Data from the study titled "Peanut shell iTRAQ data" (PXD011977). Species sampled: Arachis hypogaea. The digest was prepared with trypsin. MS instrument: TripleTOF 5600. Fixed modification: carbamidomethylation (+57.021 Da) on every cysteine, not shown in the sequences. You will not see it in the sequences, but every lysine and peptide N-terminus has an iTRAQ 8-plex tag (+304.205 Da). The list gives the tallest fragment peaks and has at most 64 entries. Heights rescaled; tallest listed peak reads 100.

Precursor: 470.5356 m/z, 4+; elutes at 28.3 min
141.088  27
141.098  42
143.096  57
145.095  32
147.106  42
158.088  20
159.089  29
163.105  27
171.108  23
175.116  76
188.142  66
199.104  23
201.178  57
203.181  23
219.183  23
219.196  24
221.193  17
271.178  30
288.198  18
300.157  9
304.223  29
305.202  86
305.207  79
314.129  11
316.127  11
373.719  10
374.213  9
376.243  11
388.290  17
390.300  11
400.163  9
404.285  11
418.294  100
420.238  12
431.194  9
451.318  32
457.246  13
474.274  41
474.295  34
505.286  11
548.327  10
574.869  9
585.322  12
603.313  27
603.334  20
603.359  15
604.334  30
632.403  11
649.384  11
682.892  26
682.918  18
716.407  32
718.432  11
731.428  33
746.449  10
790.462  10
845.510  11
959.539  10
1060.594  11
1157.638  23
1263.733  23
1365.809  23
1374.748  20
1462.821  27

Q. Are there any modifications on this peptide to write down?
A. No, nothing to report.

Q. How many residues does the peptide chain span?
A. It has 10 residues.

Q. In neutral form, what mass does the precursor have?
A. 1878.113 Da = 4 × (m/z − 1.00728).

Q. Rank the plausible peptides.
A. IPTDKIEWIR (firm, 99%)

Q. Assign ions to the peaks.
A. b_1 = 418.29, y_1 = 175.12, y_3 = 474.27, b_4 = 731.43, y_5 = 716.41, y_2-17 = 271.18, y_8(2+) = 682.89, y_7 = 1263.73, y_4 = 603.33, y_2 = 288.20, y_4-18 = 585.32, a_1 = 390.30, TDK internal = 649.38, DKIE internal = 790.46, y_6(2+) = 574.87